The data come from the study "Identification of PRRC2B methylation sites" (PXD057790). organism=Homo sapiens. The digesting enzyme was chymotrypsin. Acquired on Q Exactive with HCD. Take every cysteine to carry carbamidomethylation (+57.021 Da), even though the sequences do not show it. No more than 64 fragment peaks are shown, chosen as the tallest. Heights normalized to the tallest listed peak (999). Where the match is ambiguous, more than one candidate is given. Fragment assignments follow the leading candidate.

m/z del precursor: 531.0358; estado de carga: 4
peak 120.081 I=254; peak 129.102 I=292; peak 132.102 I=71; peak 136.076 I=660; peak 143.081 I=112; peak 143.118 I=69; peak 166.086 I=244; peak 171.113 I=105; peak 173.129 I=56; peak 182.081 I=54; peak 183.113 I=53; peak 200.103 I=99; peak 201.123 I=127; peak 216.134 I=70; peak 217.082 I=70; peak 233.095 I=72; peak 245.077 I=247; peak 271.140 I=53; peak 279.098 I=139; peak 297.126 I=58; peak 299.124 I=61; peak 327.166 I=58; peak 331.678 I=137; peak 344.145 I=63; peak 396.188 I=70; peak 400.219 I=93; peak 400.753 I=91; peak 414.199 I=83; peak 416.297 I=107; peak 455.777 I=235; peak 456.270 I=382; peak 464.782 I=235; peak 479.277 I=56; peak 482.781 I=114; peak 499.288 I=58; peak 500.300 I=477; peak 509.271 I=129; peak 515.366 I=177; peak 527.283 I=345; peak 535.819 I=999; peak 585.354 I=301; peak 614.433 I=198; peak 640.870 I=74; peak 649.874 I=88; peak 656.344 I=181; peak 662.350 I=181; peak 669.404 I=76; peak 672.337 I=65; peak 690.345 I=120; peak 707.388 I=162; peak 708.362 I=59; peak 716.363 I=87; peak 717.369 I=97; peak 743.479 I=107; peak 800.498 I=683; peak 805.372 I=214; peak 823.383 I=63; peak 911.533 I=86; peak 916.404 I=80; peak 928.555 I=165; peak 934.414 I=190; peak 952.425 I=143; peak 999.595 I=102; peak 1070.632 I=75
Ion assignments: 132.102 y1 +L, 416.297 y3 +RK, 515.366 y4 +V, 614.433 y5 +V, 743.479 y6 +E, 800.498 y7 +G, 400.753 y7++, 928.555 y8 +Q, 464.782 y8++, 999.595 y9 +A, 500.300 y9++, 1070.632 y10 +A, 535.819 y10++, 585.354 y11++ +V, 649.874 y12++ +E, 707.388 y13++ +D, 217.082 b2 +ES, 708.362 b6, 823.383 b7 +D, 952.425 b8 +E, 911.533 y8-NH3, 455.777 y8-H2O++, 456.270 y8-NH3++, 640.870 y12-H2O++, 327.166 b3-H2O, 414.199 b4-H2O, 527.283 b5-H2O, 690.345 b6-H2O, 805.372 b7-H2O, 934.414 b8-H2O, 143.081 int. AA, 143.118 int. VA-CO, 171.113 int. VA, 173.129 int. SL-CO, 183.113 int. SL-H2O, 200.103 int. AQ, 201.123 int. SL, 216.134 int. SK, 245.077 int. DE, 271.140 int. AAQ, 279.098 int. YD, 344.145 int. DEV, 136.076 immonium Y
Candidate: ESKSLYDEVAAQGEVVRKL (prob. 99%)
Modifications: none
Formula: C92H153N25O32
Monoisotopic mass: 2120.1113 Da
Intensity explained: 77%
Bonds covered: 13 of 18
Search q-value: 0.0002
Source protein: Bifunctional glutamate/proline--tRNA ligase (EPRS1, P07814)
Measured neutral mass: 2120.114 Da
Order not fixed by the main ion series: E1-S2, K3-Y6, R17-K18